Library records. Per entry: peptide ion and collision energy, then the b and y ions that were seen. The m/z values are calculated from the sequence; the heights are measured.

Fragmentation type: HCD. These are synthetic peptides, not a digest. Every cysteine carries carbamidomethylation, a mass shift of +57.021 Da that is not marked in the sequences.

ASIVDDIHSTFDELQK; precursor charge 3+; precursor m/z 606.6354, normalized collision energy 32
138.089 ... 1% <y2^2>
147.113 ... 24% <y1>
159.076 ... 37% <b2>
259.153 ... 3% <y4^2>
272.160 ... 14% <b3>
275.171 ... 21% <y2>
371.229 ... 3% <b4>
388.255 ... 15% <y3>
517.298 ... 21% <y4>
552.770 ... 55% <y9^2>
609.312 ... 25% <y10^2>
632.325 ... 9% <y5>
666.825 ... 15% <y11^2>
715.825 ... 9% <b13^2>
724.339 ... 60% <y12^2>
773.873 ... 100% <y13^2>
779.393 ... 12% <y6>
830.415 ... 26% <y14^2>
873.931 ... 10% <y15^2>
880.441 ... 20% <y7>
967.473 ... 57% <y8>
1104.532 ... 32% <y9>
1217.616 ... 3% <y10>
1332.643 ... 2% <y11>
1430.643 ... 1% <b13>
1447.670 ... 3% <y12>
1546.738 ... 1% <y13>

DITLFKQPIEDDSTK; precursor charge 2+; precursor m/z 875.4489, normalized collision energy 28
147.113 ... 11% <y1>
229.118 ... 15% <b2>
248.160 ... 10% <y2>
330.166 ... 41% <b3>
335.193 ... 19% <y3>
443.250 ... 22% <b4>
450.219 ... 18% <y4>
565.246 ... 12% <y5>
580.793 ... 7% <y10^2>
590.318 ... 15% <b5>
654.328 ... 10% <y11^2>
694.289 ... 13% <y6>
710.870 ... 13% <y12^2>
718.413 ... 3% <b6>
761.393 ... 30% <y13^2>
807.373 ... 2% <y7>
817.935 ... 12% <y14^2>
846.472 ... 37% <b7>
904.426 ... 100% <y8>
1032.484 ... 28% <y9>
1056.609 ... 3% <b9>
1160.579 ... 41% <y10>
1185.651 ... 3% <b10>
1300.678 ... 5% <b11>
1307.648 ... 37% <y11>
1415.705 ... 5% <b12>
1420.732 ... 7% <y12>
1502.737 ... 2% <b13>
1521.780 ... 5% <y13>
1603.785 ... 1% <b14>

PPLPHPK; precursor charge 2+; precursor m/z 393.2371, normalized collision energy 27
147.113 ... 13% <y1>
195.113 ... 4% <b2>
244.166 ... 62% <y2>
271.658 ... 4% <b5^2>
308.197 ... 15% <b3>
344.711 ... 38% <y6^2>
381.224 ... 3% <y3>
405.250 ... 2% <b4>
478.277 ... 49% <y4>
542.309 ... 48% <b5>
591.361 ... 10% <y5>
688.414 ... 100% <y6>

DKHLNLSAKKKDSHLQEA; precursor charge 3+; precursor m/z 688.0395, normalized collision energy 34
219.098 ... 8% <y2>
244.129 ... 79% <b2>
347.156 ... 32% <y3>
381.188 ... 43% <b3>
494.272 ... 44% <b4>
528.278 ... 13% <y9^2>
568.333 ... 29% <b10^2>
684.331 ... 23% <y6>
689.894 ... 13% <b12^2>
721.399 ... 20% <b6>
784.923 ... 62% <y14^2>
799.358 ... 20% <y7>
801.939 ... 43% <b14^2>
841.465 ... 100% <y15^2>
858.481 ... 71% <b15^2>
909.995 ... 100% <y16^2>
922.510 ... 15% <b16^2>
927.453 ... 44% <y8>

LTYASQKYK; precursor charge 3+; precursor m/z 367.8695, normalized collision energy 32
147.113 ... 15% <y1>
215.139 ... 12% <b2>
283.668 ... 1% <y4^2>
310.176 ... 27% <y2>
327.184 ... 8% <y5^2>
362.703 ... 11% <y6^2>
438.271 ... 27% <y3>
444.235 ... 11% <y7^2>
494.759 ... 2% <y8^2>
566.330 ... 9% <y4>
653.362 ... 60% <y5>
664.330 ... 1% <b6>
724.399 ... 100% <y6>
887.462 ... 7% <y7>

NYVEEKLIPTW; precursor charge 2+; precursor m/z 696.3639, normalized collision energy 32
205.097 ... 60% <y1>
278.114 ... 53% <b2>
306.145 ... 45% <y2>
377.182 ... 40% <b3>
403.198 ... 100% <y3>
506.225 ... 11% <b4>
516.282 ... 9% <y4>
635.267 ... 12% <b5>
757.461 ... 5% <y6>
763.362 ... 8% <b6>
876.446 ... 44% <b7>
886.503 ... 5% <y7>
989.530 ... 26% <b8>
1015.546 ... 10% <y8>
1086.583 ... 1% <b9>
1114.614 ... 9% <y9>
1187.631 ... 3% <b10>

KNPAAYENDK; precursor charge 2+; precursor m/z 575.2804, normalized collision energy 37
147.113 ... 22% <y1>
243.145 ... 22% <b2>
262.140 ... 12% <y2>
376.183 ... 29% <y3>
454.211 ... 13% <y8^2>
505.225 ... 28% <y4>
668.289 ... 39% <y5>
739.326 ... 38% <y6>
810.363 ... 26% <y7>
907.416 ... 100% <y8>
1021.458 ... 12% <y9>

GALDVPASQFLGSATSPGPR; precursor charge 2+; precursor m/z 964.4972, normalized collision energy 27
129.066 ... 2% <b2>
175.119 ... 3% <y1>
242.150 ... 7% <b3>
272.172 ... 3% <y2>
329.193 ... 2% <y3>
357.177 ... 33% <b4>
426.246 ... 35% <y4>
456.245 ... 66% <b5>
513.278 ... 20% <y5>
614.326 ... 18% <y6>
624.335 ... 19% <b7>
685.363 ... 14% <y7>
688.352 ... 2% <y14^2>
711.367 ... 8% <b8>
736.878 ... 100% <y15^2>
772.395 ... 17% <y8>
829.416 ... 78% <y9>
839.426 ... 14% <b9>
942.500 ... 45% <y10>
986.494 ... 11% <b10>
1089.569 ... 45% <y11>
1099.578 ... 8% <b11>
1156.600 ... 5% <b12>
1217.627 ... 22% <y12>
1304.659 ... 31% <y13>
1375.696 ... 11% <y14>
1472.749 ... 88% <y15>
1502.749 ... 3% <b16>

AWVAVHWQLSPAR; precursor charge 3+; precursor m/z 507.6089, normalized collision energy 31
175.119 ... 6% <y1>
258.124 ... 42% <b2>
343.209 ... 9% <y3>
357.192 ... 2% <b3>
430.241 ... 10% <y4>
497.764 ... 52% <y8^2>
543.325 ... 10% <y5>
547.299 ... 17% <y9^2>
582.817 ... 40% <y10^2>
632.352 ... 100% <y11^2>
671.383 ... 21% <y6>
725.391 ... 5% <y12^2>
857.463 ... 44% <y7>
994.522 ... 15% <y8>

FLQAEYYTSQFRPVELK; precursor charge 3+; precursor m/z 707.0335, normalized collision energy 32
147.113 ... 58% <y1>
260.197 ... 100% <y2>
261.160 ... 74% <b2>
371.235 ... 16% <y6^2>
389.218 ... 49% <b3>
444.769 ... 1% <y7^2>
460.255 ... 11% <b4>
488.308 ... 1% <y4>
508.798 ... 4% <y8^2>
552.314 ... 22% <y9^2>
585.361 ... 33% <y5>
589.298 ... 4% <b5>
602.838 ... 69% <y10^2>
684.370 ... 86% <y11^2>
741.462 ... 17% <y6>
752.361 ... 2% <b6>
765.901 ... 78% <y12^2>
830.422 ... 57% <y13^2>
865.930 ... 95% <b14^2>
865.941 ... 95% <y14^2>
888.530 ... 26% <y7>
929.970 ... 39% <y15^2>
986.512 ... 6% <y16^2>
1016.589 ... 16% <y8>
1103.621 ... 40% <y9>
1204.668 ... 56% <y10>
1367.732 ... 30% <y11>
1530.795 ... 13% <y12>
1659.838 ... 6% <y13>
1730.854 ... 2% <b14>
1730.875 ... 2% <y14>

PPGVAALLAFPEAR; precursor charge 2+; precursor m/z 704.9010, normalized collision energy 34
175.119 ... 54% <y1>
195.113 ... 13% <b2>
246.156 ... 72% <y2>
252.134 ... 27% <b3>
351.203 ... 62% <b4>
422.240 ... 42% <b5>
472.251 ... 34% <y4>
493.277 ... 30% <b6>
606.361 ... 27% <b7>
619.320 ... 45% <y5>
656.375 ... 39% <y13^2>
690.357 ... 81% <y6>
719.445 ... 10% <b8>
790.482 ... 14% <b9>
803.441 ... 100% <y7>
916.525 ... 69% <y8>
937.551 ... 12% <b10>
987.562 ... 71% <y9>
1058.599 ... 81% <y10>
1157.668 ... 13% <y11>
1163.646 ... 10% <b12>
1214.689 ... 47% <y12>
1311.742 ... 50% <y13>